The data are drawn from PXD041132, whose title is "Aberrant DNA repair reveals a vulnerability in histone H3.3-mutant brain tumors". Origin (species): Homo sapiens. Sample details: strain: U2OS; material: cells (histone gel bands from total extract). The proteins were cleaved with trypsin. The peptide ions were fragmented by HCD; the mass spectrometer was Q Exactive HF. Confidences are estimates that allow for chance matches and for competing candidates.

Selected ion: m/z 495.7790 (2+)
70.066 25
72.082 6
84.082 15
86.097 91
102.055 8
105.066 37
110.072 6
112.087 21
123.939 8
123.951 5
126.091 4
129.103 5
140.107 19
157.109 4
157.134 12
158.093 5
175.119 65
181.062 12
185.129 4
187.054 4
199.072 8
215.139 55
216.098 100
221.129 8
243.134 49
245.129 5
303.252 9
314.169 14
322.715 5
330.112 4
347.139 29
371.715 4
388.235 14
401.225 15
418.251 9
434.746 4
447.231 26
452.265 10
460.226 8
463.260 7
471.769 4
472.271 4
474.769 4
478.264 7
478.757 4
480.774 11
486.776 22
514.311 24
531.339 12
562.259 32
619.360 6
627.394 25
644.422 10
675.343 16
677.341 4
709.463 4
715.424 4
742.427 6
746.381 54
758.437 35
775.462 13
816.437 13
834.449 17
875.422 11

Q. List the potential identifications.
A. SQMLLSRR
P(correct): 99%
Lower-ranked matches: none in contention

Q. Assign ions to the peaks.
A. 86.097 immonium L/I | 112.087 immonium R-NH3 | 157.109 y(1)-H2O | 158.093 y(1)-NH3 | 175.119 y(1) | 199.072 b(2)-NH3 | 216.098 b(2) | 322.715 y(5)++ | 330.112 b(3)-NH3 | 347.139 b(3) | 388.235 y(6)++ | 401.225 y(3)-NH3 | 418.251 y(3) | 452.265 y(7)++ | 460.226 b(4) | 486.776 precursor-H2O++ | 514.311 y(4)-NH3 | 531.339 y(4) | 627.394 y(5)-NH3 | 644.422 y(5) | 758.437 y(6)-NH3 | 775.462 y(6) | 816.437 b(7)
Likely interfering peptide: LEALDANSR (2+), giving 243.134 b(2) | 314.169 b(3) | 447.231 y(4) | 562.259 y(5) | 675.343 y(6) | 746.381 y(7) | 875.422 y(8)